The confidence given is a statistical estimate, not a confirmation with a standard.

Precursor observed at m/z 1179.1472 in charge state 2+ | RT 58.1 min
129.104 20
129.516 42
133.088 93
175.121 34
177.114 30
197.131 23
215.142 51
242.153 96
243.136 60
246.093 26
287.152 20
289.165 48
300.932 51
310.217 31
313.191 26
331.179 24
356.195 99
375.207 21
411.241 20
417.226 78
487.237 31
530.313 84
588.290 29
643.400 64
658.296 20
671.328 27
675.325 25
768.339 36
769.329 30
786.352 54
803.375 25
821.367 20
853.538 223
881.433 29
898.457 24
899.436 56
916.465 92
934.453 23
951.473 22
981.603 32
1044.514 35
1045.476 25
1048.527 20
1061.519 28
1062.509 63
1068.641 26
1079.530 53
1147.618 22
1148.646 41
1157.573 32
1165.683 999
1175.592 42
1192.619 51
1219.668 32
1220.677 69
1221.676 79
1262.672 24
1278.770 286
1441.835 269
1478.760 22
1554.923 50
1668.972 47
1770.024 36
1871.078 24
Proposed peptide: LQNMTTNLYLPSQPILLQNR (prob. 99%)
Monoisotopic mass: 2356.2573 Da
Organism: Leuconostoc gelidum
Stretches of unproven order: L1-Q2, P14-I15
Explained peaks:
129.104 20 ?
129.516 42 ?
133.088 93 ?
175.121 34 y1
177.114 30 ?
197.131 23 ?
215.142 51 ?
242.153 96 b2
243.136 60 ?
246.093 26 internal NM
287.152 20 ?
289.165 48 y2
300.932 51 ?
310.217 31 ?
313.191 26 ?
331.179 24 ?
356.195 99 b3
375.207 21 ?
411.241 20 ?
417.226 78 y3
487.237 31 b4
530.313 84 y4
588.290 29 b5
643.400 64 y5
658.296 20 ?
671.328 27 b6-H2O
675.325 25 ?
768.339 36 ?
769.329 30 ?
786.352 54 b7-NH3
803.375 25 b7
821.367 20 ?
853.538 223 y7
881.433 29 ?
898.457 24 b8-H2O
899.436 56 b8-NH3
916.465 92 b8
934.453 23 ?
951.473 22 ?
981.603 32 y8
1044.514 35 ?
1045.476 25 ?
1048.527 20 ?
1061.519 28 b9-H2O
1062.509 63 b9-NH3
1068.641 26 y9
1079.530 53 b9
1147.618 22 ?
1148.646 41 y10-NH3
1157.573 32 ?
1165.683 999 y10
1175.592 42 b10-NH3
1192.619 51 b10
1219.668 32 ?
1220.677 69 ?
1221.676 79 ?
1262.672 24 ?
1278.770 286 y11
1441.835 269 y12
1478.760 22 ?
1554.923 50 y13
1668.972 47 y14
1770.024 36 y15
1871.078 24 y16

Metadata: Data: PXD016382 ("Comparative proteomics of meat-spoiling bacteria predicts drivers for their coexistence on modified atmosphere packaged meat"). Sample conditions: material: bacterial cells; medium: meat simulation medium; time: exponential growth phase. The enzyme used for digestion was trypsin. Spectra from Q Exactive HF-X, fragmentation method HCD.